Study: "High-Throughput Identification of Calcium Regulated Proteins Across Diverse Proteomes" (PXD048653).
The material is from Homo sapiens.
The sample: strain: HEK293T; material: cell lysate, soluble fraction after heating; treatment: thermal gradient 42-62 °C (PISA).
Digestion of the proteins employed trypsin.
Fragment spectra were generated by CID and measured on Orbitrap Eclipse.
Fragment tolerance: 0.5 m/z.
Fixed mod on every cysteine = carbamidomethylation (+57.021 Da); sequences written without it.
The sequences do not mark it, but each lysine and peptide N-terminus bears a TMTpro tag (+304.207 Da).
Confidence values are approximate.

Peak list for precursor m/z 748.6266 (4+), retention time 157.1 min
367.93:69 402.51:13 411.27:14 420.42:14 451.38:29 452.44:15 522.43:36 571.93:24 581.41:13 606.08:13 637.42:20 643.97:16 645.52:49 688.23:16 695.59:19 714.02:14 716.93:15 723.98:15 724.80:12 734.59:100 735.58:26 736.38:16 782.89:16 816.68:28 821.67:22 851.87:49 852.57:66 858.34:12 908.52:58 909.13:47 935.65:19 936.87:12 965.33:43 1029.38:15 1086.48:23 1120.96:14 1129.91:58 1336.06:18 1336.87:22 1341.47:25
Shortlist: {"DMHYYQSCLEAILQNSPDAK": "99%"}
Modifications: only the fixed ones
Molecular formula: C118[13C]14H205N29[15N]4O41S2
Calculated mass: 2990.4763 Da
Bond coverage: 13 of 19
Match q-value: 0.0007
Residues whose order the peaks leave open: M2-Q6, S7-C8, L9-E10
Interpreted peaks: 367.93: y4²⁺; 411.27: y5²⁺; 420.42: b1; 451.38: y1; 522.43: y2; 571.93: b6²⁺; 637.42: y3; 645.52: y9²⁺; 695.59: b8²⁺; 734.59: y4; 735.58: y4+i; 816.68: b10²⁺; 821.67: y5; 851.87: b11²⁺; 858.34: y19³⁺; 908.52: b12²⁺; 935.65: y6; 965.33: b13²⁺; 1029.38: b14²⁺; 1086.48: b15²⁺; 1120.96: b16-H2O²⁺ or b16-NH3²⁺; 1129.91: b16²⁺